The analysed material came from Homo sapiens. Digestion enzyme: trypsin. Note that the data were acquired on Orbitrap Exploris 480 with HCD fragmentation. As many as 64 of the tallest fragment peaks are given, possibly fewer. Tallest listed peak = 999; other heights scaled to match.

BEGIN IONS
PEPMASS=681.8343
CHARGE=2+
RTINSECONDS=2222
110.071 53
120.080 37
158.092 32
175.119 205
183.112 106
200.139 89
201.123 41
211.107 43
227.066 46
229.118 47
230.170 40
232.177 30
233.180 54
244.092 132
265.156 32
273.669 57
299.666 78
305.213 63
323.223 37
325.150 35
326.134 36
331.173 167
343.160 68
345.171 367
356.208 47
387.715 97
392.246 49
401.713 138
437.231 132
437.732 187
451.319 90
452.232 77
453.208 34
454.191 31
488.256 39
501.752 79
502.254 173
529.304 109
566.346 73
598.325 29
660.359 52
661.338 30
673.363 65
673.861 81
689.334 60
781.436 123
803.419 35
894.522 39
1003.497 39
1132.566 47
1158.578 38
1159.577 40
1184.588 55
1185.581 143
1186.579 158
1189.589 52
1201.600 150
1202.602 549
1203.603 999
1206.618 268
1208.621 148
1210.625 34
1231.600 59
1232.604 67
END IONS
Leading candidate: [TMTpro]-SHC[Carbamidomethyl]IAEVEN
Estimated confidence: favoured
Labelled peaks: b4++ 401.71, y2-H2O 244.09, b5++ 437.23, b2 529.30, b6++ 501.75, y3-H2O 343.16, tag ion 305.21, b3 689.33, immonium H 110.07, b1 392.25, a3 661.34